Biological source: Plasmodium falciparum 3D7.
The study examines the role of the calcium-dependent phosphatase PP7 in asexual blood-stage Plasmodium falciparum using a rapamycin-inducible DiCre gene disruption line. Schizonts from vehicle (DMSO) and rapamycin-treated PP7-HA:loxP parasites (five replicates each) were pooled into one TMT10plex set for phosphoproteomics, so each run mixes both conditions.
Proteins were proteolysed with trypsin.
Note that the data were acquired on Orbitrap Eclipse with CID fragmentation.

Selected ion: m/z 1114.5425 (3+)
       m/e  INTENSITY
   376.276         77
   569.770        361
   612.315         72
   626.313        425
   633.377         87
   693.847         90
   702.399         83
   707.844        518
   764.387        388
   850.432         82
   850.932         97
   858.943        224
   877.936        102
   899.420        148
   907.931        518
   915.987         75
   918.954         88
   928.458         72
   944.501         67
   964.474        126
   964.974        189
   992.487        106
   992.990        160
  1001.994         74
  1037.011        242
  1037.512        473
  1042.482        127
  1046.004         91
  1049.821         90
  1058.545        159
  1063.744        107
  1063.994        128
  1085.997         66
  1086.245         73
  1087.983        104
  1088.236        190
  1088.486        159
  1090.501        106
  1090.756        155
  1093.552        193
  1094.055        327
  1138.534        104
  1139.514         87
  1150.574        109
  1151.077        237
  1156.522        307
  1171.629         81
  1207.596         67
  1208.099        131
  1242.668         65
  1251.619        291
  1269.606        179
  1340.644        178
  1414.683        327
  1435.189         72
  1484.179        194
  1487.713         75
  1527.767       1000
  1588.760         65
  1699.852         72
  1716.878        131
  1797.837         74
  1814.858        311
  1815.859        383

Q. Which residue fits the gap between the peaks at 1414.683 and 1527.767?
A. The gap comes to 113.084. The residue that fits is leucine or isoleucine (L/I), residue mass 113.084.

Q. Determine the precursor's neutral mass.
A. Subtract 1.00728 from the m/z and multiply the result by 3: 3340.606 Da.

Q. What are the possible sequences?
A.
1) [+229.1629]-QEHQEEQIYLPETFALNNQS[+79.9663]EQK[+229.1629] (0.98)

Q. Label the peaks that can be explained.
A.
ion	m/z
y1	376.276
y3	633.377
y6	1042.482
y7	1156.522
y8	1269.606
y9	1340.644
y10	1487.713
y11	1588.760
y13	1814.858
y13++	907.931
y14++	964.474
y15++	1046.004
b7	1138.534
b7++	569.770
b8	1251.619
b8++	626.313
b9	1414.683
b9++	707.844
b10	1527.767
b10++	764.387
b15++	1037.011
b16++	1093.552
b17++	1150.574
b18++	1207.596
y4-H3PO4	702.399
y6-H3PO4	944.501
y7-H3PO4	1058.545
y8-H3PO4	1171.629
y9-H3PO4	1242.668
y13-H3PO4	1716.878
y13-NH3	1797.837
y13-H3PO4++	858.943
y13-NH3++	899.420
y22-NH3++	1484.179
b13-H2O++	918.954
b14-H2O++	992.487
y14++ isotope	964.974
b14-H2O++ isotope	992.990
b15++ isotope	1037.512
b16++ isotope	1094.055
b17++ isotope	1151.077
b18++ isotope	1208.099
y13 isotope	1815.859

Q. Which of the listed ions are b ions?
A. b7, b8, b9, b10, b15, b16, b17 and b18.

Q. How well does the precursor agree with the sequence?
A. Calculated m/z 1114.5412 implies an error of +1.1 ppm.